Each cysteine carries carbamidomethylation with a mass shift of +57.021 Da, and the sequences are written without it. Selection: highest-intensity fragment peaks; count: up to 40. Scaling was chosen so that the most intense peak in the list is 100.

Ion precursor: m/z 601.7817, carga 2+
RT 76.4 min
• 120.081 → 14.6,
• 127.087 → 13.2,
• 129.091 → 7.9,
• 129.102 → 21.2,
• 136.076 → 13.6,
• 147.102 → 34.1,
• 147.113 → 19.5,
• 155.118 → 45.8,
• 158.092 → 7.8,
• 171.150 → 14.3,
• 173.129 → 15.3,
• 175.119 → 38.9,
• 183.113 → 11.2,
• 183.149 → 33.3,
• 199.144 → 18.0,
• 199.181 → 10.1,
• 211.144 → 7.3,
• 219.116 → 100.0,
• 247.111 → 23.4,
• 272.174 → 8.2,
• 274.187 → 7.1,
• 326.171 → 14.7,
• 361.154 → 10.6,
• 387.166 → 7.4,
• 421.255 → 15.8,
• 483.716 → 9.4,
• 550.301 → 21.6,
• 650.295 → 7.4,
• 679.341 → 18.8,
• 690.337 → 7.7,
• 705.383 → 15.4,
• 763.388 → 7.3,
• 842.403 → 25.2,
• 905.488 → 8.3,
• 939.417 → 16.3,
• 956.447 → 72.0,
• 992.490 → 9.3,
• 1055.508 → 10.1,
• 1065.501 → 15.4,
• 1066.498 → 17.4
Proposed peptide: M[+15.9949]VNYEEFVR
Certainty: firm, 99%
PTMs: oxidation on M1
Theoretical neutral mass: 1201.5438 Da
Mass error: +4.2 ppm
Share of listed intensity explained: 53%
Cleavages seen: 8 of 8
Source protein: EF-hand domain-containing protein (CHLRE_03g178350v5, A0A2K3DXK0)
Residues: 144-152
Order not fixed by the main ion series: none
Peak annotations:
m/z 219.116: a2+
m/z 956.447: y7+
m/z 175.119: y1+
m/z 842.403: y6+
m/z 247.111: b2+
m/z 550.301: y4+
m/z 679.341: y5+
m/z 939.417: y7-NH3+
m/z 421.255: y3+
m/z 120.081: imm. F
m/z 136.076: imm. Y
m/z 183.113: b2-CH4SO+
m/z 361.154: b3+
m/z 1055.508: y8+
m/z 158.092: y1-NH3+
m/z 274.187: y2+

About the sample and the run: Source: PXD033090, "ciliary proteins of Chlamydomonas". Source species: Chlamydomonas reinhardtii. Experimental condition: strain: 21gr (CC-1690, mt+); genotype: wild type; material: cilia. Protease used: trypsin. Precursors were fragmented using HCD; instrument: Q Exactive HF.